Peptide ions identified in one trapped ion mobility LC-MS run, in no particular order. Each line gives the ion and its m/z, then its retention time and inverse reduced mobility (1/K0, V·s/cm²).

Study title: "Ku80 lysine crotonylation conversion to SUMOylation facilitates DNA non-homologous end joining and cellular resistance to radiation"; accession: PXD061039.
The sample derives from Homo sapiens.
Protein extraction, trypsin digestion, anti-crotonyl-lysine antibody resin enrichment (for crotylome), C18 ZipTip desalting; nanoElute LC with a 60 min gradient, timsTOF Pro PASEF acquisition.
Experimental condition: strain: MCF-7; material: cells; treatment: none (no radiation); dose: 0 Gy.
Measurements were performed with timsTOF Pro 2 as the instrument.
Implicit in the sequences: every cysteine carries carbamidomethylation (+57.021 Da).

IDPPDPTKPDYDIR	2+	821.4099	28.6	1.048
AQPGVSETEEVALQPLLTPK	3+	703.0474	59.3	0.961
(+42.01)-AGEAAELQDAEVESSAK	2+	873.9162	26.0	1.112
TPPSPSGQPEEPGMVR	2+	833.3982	17.0	1.067
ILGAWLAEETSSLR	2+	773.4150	65.2	1.044
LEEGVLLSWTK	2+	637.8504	55.2	0.978
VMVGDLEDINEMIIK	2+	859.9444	73.3	1.115
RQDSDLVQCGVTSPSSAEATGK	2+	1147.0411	17.1	1.217
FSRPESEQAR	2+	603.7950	1.9	0.910
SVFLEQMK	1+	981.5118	27.4	1.014
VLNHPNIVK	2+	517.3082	7.8	0.875
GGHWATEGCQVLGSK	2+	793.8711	16.2	1.045
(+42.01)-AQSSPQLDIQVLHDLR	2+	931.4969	63.7	1.230
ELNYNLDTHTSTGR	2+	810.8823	15.6	1.072
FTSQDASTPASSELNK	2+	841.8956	15.3	1.052
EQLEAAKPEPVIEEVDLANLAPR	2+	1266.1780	62.9	1.329
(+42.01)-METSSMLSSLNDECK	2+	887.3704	58.7	1.180
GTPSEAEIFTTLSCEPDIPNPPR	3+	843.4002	67.0	1.032
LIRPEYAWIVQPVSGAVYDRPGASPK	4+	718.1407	56.0	1.006
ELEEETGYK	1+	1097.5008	8.4	1.095
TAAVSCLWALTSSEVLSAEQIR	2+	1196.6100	82.0	1.288
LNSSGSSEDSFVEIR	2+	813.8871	30.1	1.054
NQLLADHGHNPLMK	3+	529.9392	16.7	0.821
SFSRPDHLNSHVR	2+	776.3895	6.0	1.038
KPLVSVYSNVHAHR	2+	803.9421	7.2	1.093
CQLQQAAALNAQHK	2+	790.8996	9.2	1.115
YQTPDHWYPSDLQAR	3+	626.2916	34.9	0.865
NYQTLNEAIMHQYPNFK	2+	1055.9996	46.1	1.217
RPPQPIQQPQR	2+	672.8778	5.9	0.951
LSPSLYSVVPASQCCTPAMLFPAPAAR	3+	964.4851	77.3	1.056
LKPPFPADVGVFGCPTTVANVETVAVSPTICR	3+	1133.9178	76.0	1.123
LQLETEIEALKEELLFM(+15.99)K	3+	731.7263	81.3	0.990
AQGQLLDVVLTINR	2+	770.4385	67.1	1.060
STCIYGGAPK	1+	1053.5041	8.7	1.117
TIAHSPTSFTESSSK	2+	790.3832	9.1	1.053
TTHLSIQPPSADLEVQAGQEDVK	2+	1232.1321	41.7	1.300
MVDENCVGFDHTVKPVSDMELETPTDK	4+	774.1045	43.9	0.989
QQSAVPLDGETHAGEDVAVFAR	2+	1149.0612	41.3	1.247
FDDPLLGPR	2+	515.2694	41.5	0.844
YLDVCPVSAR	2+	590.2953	25.0	0.924
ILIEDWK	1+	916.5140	37.5	1.233
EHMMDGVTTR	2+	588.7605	7.4	0.893
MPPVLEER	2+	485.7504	21.0	0.839
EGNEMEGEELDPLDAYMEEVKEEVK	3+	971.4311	77.1	1.130
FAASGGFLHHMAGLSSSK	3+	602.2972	29.0	0.893
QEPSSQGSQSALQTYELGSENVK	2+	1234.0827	33.6	1.262
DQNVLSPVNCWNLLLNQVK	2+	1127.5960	82.5	1.249
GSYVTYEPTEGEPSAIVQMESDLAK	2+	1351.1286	68.9	1.346
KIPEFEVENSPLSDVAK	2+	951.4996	47.8	1.149
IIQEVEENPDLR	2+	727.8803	25.7	1.005
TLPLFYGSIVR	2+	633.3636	62.4	0.948
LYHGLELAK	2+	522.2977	16.3	0.924
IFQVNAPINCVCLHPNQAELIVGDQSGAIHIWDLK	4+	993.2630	77.5	1.164
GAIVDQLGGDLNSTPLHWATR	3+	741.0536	63.2	0.904
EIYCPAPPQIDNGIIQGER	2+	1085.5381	50.3	1.204
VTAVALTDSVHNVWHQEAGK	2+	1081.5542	37.8	1.303
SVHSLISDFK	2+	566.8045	25.2	0.914
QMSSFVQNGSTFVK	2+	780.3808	34.6	1.072
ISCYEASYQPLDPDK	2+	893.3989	31.7	1.099
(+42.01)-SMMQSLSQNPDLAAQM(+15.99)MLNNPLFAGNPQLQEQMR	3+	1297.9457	77.7	1.155
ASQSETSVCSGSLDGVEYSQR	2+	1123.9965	25.6	1.203
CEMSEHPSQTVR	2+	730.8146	5.7	0.987